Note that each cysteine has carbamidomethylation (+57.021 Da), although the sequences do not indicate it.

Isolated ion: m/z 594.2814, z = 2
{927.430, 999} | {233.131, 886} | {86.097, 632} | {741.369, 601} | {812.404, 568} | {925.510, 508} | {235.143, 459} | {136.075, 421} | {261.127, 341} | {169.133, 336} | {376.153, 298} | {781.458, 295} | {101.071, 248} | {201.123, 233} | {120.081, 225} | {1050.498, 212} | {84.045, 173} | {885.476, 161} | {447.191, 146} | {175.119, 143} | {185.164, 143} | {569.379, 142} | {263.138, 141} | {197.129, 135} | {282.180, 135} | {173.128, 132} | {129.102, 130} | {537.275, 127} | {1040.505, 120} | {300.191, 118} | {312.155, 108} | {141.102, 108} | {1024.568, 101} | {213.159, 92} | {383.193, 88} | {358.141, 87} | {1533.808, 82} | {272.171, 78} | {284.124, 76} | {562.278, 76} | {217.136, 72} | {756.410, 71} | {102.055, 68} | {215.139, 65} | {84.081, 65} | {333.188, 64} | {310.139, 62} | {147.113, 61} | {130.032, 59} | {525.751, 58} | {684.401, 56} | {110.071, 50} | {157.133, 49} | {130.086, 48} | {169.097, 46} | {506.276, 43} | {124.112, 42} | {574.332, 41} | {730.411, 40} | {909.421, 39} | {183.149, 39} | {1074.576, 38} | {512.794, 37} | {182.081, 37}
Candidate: M(+15.99)LDAFGGFASR
Estimated probability: 0.99
Modifications: oxidation on M1 | Share of listed intensity explained: 49% | Cleavages seen: 6 of 10 | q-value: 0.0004 | Residues the ladder does not order: M1-L2, F5-G6, G7-F8, A9-S10
Assigned peaks:
mz,ion
927.43,y9
233.13,a2
86.10,L/I immonium
741.37,y7
812.40,y8
261.13,b2
376.15,b3
120.08,F immonium
447.19,b4
175.12,y1
197.13,b2-CH4SO
537.28,y5
312.16,b3-CH4SO
383.19,b4-CH4SO
358.14,b3-H2O
562.28,p-CH4SO 2+
333.19,y3
909.42,y9-H2O

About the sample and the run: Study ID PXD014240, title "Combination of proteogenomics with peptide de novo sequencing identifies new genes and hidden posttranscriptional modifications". This sample is of Sordaria macrospora origin. Recorded for this sample: strain: R19027 (wild type); genotype: wild type; genome: PRJNA391581; material: mycelium; time: 7 days; medium: BMM liquid medium; method: trypsin digestion, pH 8. Proteolysis was carried out with trypsin.